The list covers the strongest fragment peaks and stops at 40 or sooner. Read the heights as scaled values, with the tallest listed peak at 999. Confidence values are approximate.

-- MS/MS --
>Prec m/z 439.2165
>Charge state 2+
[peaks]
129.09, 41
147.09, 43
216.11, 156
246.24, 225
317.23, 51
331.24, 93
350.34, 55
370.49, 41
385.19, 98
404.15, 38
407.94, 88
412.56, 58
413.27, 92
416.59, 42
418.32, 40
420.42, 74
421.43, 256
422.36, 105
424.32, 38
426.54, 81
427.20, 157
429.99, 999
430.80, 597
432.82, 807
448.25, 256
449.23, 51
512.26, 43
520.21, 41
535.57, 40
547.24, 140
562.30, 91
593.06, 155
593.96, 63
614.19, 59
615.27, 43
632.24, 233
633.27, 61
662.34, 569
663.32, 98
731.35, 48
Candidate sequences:
1) TNDVSDVK (confident, 99%)
Modifications: none
Chemical formula: C35H60N10O16
Calculated monoisotopic mass: 876.4189 Da
Mass error: -0.5 ppm
Neutral mass: 876.418 Da
Residues the ladder does not order: T1-N2, S5-D6
Fragment matches: y1-H2O at 129.09; y1 at 147.09; b2 at 216.11; y2 at 246.24; b3 at 331.24; b4-NH3 at 413.27; parent-H2O++ at 429.99; y4 at 448.25; y4 isotope at 449.23; y5 at 547.24; b6-H2O at 614.19; b6 at 632.24; b6 isotope at 633.27; y6 at 662.34; y6 isotope at 663.32; b7 at 731.35

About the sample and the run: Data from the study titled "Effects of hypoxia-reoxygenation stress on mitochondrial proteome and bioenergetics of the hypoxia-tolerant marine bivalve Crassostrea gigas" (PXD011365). The sample is from Magallana gigas. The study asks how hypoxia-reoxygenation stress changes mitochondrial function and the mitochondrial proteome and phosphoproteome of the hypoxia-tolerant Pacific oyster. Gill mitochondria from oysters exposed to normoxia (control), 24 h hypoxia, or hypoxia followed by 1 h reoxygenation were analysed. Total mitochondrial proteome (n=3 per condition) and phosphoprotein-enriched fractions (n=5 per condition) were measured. The sample: material: gill mitochondria; extract: phosphoprotein-enriched mitochondrial proteins. Proteins were digested with trypsin. Fragments were measured at unit resolution, so match them within 0.5 m/z.